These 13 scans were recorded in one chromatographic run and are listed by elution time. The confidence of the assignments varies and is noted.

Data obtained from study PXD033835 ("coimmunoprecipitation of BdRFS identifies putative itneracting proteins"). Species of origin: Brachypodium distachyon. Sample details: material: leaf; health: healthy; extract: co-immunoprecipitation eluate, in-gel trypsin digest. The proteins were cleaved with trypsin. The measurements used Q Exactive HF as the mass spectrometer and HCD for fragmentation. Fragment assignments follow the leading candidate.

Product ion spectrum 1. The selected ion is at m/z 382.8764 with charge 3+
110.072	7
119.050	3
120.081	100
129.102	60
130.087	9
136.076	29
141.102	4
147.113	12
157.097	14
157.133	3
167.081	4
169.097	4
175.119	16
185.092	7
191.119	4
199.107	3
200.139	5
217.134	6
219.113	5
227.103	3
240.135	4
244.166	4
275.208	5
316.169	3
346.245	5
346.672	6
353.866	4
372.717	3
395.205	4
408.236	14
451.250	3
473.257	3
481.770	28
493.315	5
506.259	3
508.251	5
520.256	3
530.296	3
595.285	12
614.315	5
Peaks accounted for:
175.119 → y1
372.717 → y5 2+
408.236 → y6 2+
481.770 → y7 2+
530.296 → y8 2+
353.866 → y8 3+
185.092 → b2
451.250 → y3-NH3
614.315 → y4-NH3
473.257 → y7-NH3 2+
167.081 → b2-H2O
157.097 → a2
191.119 → int. FA-CO
219.113 → int. FA
110.072 → imm H
120.081 → imm F
136.076 → imm Y
Putative IDs: {"SPFAIYHRR": "confident, 99%"}
Chemical formula: C53H79N17O12; Explained intensity: 59%; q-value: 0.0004; Source protein: glutamate synthase (ferredoxin) (LOC100827937, I1GRK9); Protein's organism: Brachypodium distachyon

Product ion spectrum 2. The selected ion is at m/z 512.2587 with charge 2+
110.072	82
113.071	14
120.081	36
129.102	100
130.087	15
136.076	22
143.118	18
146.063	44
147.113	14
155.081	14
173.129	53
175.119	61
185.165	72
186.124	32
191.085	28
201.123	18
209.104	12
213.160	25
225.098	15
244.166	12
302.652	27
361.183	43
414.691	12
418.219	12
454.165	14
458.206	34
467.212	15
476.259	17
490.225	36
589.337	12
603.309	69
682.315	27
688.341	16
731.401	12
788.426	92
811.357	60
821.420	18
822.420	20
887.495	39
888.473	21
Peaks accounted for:
175.119 → y1
361.183 → y3
682.315 → y6
811.357 → y7
213.160 → b2
185.165 → a2
120.081 → imm F
Putative IDs: {"LVESSFADR": "confident, 98%"}
Chemical formula: C44H70N12O16; Explained intensity: 25%; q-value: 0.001; Source protein: acetylornithine transaminase (LOC100838290, I1HMP4); Protein's organism: Brachypodium distachyon

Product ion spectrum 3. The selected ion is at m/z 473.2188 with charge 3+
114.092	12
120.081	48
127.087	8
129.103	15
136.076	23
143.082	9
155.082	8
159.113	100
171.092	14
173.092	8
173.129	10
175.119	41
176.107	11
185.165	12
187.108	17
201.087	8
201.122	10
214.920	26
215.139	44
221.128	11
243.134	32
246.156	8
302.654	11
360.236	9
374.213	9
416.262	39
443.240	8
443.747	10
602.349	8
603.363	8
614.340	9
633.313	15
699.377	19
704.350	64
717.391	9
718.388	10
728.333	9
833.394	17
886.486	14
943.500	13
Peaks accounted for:
175.119 → y1
221.128 → a2
120.081 → imm F
Putative IDs: {"FTFC[Carbamidomethyl]KDDDTLR": "tentative, 60%"}

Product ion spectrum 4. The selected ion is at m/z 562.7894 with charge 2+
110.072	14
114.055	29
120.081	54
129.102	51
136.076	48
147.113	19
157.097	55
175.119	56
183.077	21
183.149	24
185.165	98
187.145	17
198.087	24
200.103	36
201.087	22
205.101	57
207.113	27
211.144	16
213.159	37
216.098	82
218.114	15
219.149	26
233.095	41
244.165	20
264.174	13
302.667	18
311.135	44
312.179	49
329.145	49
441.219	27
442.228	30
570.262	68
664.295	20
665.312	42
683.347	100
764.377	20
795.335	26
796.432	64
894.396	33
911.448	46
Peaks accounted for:
175.119 → y1
312.179 → y2
441.219 → y3
570.262 → y4
683.347 → y5
796.432 → y6
114.055 → b1
201.087 → b2
329.145 → b3
442.228 → b4
183.077 → b2-H2O
311.135 → b3-H2O
110.072 → imm H
Putative IDs: {"[Acetyl]-ASQLIEEHR": "confident, 99%"}
Chemical formula: C47H77N15O17; Explained intensity: 37%; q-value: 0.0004; Source protein: Uncharacterized protein (LOC100831124, I1HJT1); Protein's organism: Brachypodium distachyon

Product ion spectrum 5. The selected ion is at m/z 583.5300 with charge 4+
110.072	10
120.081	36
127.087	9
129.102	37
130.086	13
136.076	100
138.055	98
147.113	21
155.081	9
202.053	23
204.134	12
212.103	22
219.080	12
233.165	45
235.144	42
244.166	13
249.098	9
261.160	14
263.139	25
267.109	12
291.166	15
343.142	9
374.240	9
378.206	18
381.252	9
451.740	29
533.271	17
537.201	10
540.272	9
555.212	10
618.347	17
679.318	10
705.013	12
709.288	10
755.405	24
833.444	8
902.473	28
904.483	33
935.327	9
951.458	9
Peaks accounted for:
147.113 → y1
951.458 → y17 2+
705.013 → y19 3+
219.080 → b2
129.102 → y1-H2O
130.086 → y1-NH3
155.081 → b2-CH4SO
343.142 → int. PNM
120.081 → imm F
136.076 → imm Y
Putative IDs: {"AM[Oxidation]PNMLM[Oxidation]FRPADGKETAGAYK": "doubtful, 35%", "AM[Oxidation]PNM[Oxidation]LMFRPADGKETAGAYK": "doubtful, 20%"}
The peaks do not settle the modification site.

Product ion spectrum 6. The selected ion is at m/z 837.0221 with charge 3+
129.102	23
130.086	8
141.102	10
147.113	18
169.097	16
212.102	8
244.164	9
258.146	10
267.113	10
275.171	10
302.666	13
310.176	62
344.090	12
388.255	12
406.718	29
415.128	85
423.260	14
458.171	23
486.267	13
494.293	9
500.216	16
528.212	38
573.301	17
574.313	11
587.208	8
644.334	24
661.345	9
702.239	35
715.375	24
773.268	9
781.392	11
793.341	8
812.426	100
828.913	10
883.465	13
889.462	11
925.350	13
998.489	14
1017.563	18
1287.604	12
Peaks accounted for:
147.113 → y1
244.164 → y2
486.267 → y6
573.301 → y7
644.334 → y8
715.375 → y9
812.426 → y10
406.718 → y10 2+
883.465 → y11
998.489 → y12
793.341 → y26 3+
925.350 → b9
129.102 → y1-H2O
130.086 → y1-NH3
267.113 → a2
212.102 → int. PGG
458.171 → int. PGGMD
Putative IDs: {"MYQGAGADMPGGMDEDAPAASGGAGPK": "fairly confident, 90%"}
Chemical formula: C102H157N29O39S3; Explained intensity: 44%; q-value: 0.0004; Source protein: Uncharacterized protein (LOC100825082, I1GLJ6); Protein's organism: Brachypodium distachyon

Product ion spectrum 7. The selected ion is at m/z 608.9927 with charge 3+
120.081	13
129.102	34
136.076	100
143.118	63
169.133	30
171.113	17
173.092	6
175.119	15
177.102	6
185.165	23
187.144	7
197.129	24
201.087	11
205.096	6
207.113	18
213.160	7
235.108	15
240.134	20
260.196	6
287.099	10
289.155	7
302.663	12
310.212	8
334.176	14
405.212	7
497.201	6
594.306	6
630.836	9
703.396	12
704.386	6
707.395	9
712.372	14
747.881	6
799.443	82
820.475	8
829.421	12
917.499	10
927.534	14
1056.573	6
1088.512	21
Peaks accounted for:
175.119 → y1
1088.512 → y9
213.160 → b2
310.212 → b3
185.165 → a2
Putative IDs: {"IVPVLSQPDDSWQGKR": "fairly confident, 90%"}
Chemical formula: C81H129N23O25; Explained intensity: 11%; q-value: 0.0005; Source protein: FAD-binding FR-type domain-containing protein (LOC100838388, I1HJ25); Protein's organism: Brachypodium distachyon
Apparently also in the isolation window: GIYAYGFEKPSAIQQR [z=3] - b2 171.113, b3 334.176, b4 405.212, y7 799.443, y8 927.534, y9 1056.573

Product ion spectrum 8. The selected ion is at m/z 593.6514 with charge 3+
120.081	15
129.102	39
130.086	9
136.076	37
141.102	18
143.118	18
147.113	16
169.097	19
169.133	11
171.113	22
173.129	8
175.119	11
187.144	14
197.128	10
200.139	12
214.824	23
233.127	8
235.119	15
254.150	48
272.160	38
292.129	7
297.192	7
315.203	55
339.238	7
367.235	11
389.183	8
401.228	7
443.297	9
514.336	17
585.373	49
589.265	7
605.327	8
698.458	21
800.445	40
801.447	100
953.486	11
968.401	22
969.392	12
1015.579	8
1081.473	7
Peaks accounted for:
147.113 → y1
315.203 → y3
443.297 → y4
514.336 → y5
585.373 → y6
698.458 → y7
169.097 → b2
589.265 → b5
968.401 → b8
129.102 → y1-H2O
130.086 → y1-NH3
200.139 → y2-H2O
297.192 → y3-H2O
141.102 → a2
389.183 → int. PYQ
136.076 → imm Y
Putative IDs: {"APYQEYTDLLAAKPAK": "confident, 99%"}
Chemical formula: C82H127N19O25; Explained intensity: 43%; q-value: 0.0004; Source protein: S5 DRBM domain-containing protein (LOC100833918, I1H2Q1); Protein's organism: Brachypodium distachyon

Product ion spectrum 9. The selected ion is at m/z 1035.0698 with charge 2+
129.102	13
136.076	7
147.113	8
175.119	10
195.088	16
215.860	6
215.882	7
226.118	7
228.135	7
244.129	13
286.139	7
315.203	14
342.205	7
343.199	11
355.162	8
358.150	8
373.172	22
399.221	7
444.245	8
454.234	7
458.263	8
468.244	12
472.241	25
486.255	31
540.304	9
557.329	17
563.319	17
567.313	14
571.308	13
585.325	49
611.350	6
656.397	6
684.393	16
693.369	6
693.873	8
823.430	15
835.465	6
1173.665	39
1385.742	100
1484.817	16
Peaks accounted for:
147.113 → y1
563.319 → y5
835.465 → y8
1173.665 → y11
1385.742 → y13
693.369 → y13 2+
1484.817 → y14
244.129 → b3
343.199 → b4
472.241 → b5
585.325 → b6
684.393 → b7
129.102 → y1-H2O
226.118 → b3-H2O
454.234 → b5-H2O
567.313 → b6-H2O
315.203 → a4
444.245 → a5
557.329 → a6
656.397 → a7
286.139 → int. GVE
342.205 → int. VEI
373.172 → int. SGVE
611.350 → int. PIQSGK
693.873 → y13 2+ M+1
Putative IDs: {"VSGVEIVPDPIQSGKPATFK": "fairly confident, 90%"}
Chemical formula: C94H153N23O29; Explained intensity: 73%; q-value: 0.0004; Source protein: MD-2-related lipid-recognition domain-containing protein (LOC100838414, I1H3M4); Protein's organism: Brachypodium distachyon

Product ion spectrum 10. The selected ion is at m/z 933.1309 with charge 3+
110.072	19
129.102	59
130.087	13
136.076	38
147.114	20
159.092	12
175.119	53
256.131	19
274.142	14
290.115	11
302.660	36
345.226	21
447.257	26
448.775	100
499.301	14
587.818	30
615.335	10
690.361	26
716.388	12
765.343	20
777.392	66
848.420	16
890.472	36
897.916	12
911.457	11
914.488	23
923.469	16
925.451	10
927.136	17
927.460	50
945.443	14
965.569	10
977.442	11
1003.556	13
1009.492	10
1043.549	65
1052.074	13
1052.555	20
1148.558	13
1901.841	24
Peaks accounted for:
175.119 → y1
499.301 → y5
448.775 → y8 2+
587.818 → y10 2+
1052.074 → y18 2+
1901.841 → b16
1043.549 → y18-NH3 2+
290.115 → b3-H2O
927.136 → parent-H2O 3+
927.460 → parent-NH3 3+
136.076 → imm Y
159.092 → imm W
Putative IDs: {"GSYSNWPIGVNRYEYDQLRAPVGR": "tentative, 60%"}

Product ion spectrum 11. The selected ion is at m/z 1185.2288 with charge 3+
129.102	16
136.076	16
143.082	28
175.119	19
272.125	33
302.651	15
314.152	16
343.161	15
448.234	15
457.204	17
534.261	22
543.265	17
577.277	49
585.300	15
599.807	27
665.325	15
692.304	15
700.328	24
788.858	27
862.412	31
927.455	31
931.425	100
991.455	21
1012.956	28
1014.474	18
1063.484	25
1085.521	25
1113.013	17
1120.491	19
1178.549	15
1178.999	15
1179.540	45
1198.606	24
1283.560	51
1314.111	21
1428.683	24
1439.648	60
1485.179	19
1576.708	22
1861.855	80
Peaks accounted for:
175.119 → y1
448.234 → y3
577.277 → y4
692.304 → y5
862.412 → y7
991.455 → y8
1120.491 → y9
1283.560 → y10
1439.648 → y12
1576.708 → y13
788.858 → y13 2+
1861.855 → y16
931.425 → y16 2+
1012.956 → y17 2+
1063.484 → y18 2+
1113.013 → y19 2+
1314.111 → y23 2+
1485.179 → y26 2+
143.082 → b2
272.125 → b3
343.161 → b4
457.204 → b5
585.300 → b6
700.328 → b7
927.455 → b9
1085.521 → b11
543.265 → b11 2+
1198.606 → b12
599.807 → b12 2+
665.325 → b13 2+
534.261 → b11-H2O 2+
1179.540 → parent-NH3 3+
136.076 → imm Y
Putative IDs: {"AAEANKDNLSALMVTYPSTHGVYEEGIDEIC[Carbamidomethyl]R": "confident, 99%"}
Chemical formula: C151H237N41O54S2; Explained intensity: 89%; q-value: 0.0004; Source protein: Glycine cleavage system P protein (LOC100845191, I1HQW3); Protein's organism: Brachypodium distachyon

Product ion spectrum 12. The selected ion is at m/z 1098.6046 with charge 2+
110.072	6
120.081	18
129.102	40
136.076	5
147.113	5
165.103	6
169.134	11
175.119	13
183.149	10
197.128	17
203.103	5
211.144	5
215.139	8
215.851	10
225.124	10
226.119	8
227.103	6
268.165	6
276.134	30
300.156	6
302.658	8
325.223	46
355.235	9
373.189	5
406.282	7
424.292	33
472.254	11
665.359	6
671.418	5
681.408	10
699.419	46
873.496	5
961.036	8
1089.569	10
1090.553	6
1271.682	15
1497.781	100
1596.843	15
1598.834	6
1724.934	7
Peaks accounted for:
175.119 → y1
873.496 → y7
1271.682 → y11
1497.781 → y13
1596.843 → y14
1724.934 → y15
961.036 → y17 2+
276.134 → b2
373.189 → b3
472.254 → b4
699.419 → b6
681.408 → b6-H2O
169.134 → int. PV-CO
197.128 → int. PV
215.139 → int. TI
226.119 → int. QP
227.103 → int. PE
325.223 → int. PVK
424.292 → int. PVKV
120.081 → imm F
Putative IDs: {"FQPVKVPEPSVDETIEILR": "fairly confident, 90%"}
Chemical formula: C100H162N24O31; Explained intensity: 71%; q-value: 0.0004; Source protein: Clp R domain-containing protein (LOC100825356, I1ITH3); Protein's organism: Brachypodium distachyon

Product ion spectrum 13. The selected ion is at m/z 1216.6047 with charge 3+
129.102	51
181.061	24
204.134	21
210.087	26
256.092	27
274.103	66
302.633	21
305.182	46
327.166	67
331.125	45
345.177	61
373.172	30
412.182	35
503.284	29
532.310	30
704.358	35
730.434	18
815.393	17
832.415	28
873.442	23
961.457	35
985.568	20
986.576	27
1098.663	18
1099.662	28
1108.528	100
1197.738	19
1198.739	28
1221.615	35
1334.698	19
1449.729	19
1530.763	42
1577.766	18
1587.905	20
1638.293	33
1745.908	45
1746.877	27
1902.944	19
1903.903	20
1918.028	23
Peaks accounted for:
204.134 → y2
305.182 → y3
532.310 → y5
704.358 → y7
832.415 → y8
961.457 → y9
1108.528 → y10
1221.615 → y11
1334.698 → y12
1449.729 → y13
1577.766 → y15
873.442 → y17 2+
274.103 → b3
373.172 → b4
1902.944 → b17
129.102 → y1-H2O
815.393 → y8-NH3
256.092 → b3-H2O
345.177 → a4
412.182 → int. PAGAD
503.284 → int. LIFE
Putative IDs: {"ESGVPYTIVRPC[Carbamidomethyl]ALTEEPAGADLIFEQGDNITGK": "fairly confident, 90%"}
Chemical formula: C159H251N41O55S; Explained intensity: 57%; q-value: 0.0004; Source protein: NAD(P)-binding domain-containing protein (LOC100826457, I1HZ33); Protein's organism: Brachypodium distachyon